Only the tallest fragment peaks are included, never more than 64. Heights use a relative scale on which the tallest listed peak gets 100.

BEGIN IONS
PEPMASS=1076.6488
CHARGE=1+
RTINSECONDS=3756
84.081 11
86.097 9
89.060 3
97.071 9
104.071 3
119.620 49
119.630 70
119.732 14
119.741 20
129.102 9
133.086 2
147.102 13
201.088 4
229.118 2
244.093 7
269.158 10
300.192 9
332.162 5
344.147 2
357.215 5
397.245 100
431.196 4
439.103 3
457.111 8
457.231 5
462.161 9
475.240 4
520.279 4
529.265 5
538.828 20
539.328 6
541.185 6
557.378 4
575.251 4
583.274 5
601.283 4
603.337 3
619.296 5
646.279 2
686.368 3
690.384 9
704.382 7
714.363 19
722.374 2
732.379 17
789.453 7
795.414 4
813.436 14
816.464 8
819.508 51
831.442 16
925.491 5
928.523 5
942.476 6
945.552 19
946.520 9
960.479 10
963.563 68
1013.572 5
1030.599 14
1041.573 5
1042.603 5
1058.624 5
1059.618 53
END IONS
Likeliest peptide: KEYVGIVRL - 0.99
Molecular formula: C50H85N13O13
Calculated monoisotopic mass: 1075.6390 Da
Mass error: +2.4 ppm
Bond coverage: 5 of 8
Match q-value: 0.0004
Protein match: H/ACA ribonucleoprotein complex subunit DKC1 (DKC1, O60832)
Position in protein: 151-159
Species: Homo sapiens
Precursor neutral mass: 1075.642 Da
Assigned peaks: imm. K-NH3 (84.08); imm. L/I (86.10); b4 (520.28); y5 (557.38); b6 (690.38); b7 (789.45); y7 (819.51); b8-NH3 (928.52); b8 (945.55); parent-NH3 (1059.62)

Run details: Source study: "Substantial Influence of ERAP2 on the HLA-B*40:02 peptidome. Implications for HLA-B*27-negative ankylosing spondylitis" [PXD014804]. The sample was sourced from Homo sapiens. Digestion protocol: none (no protease). Measured on Q Exactive (HCD).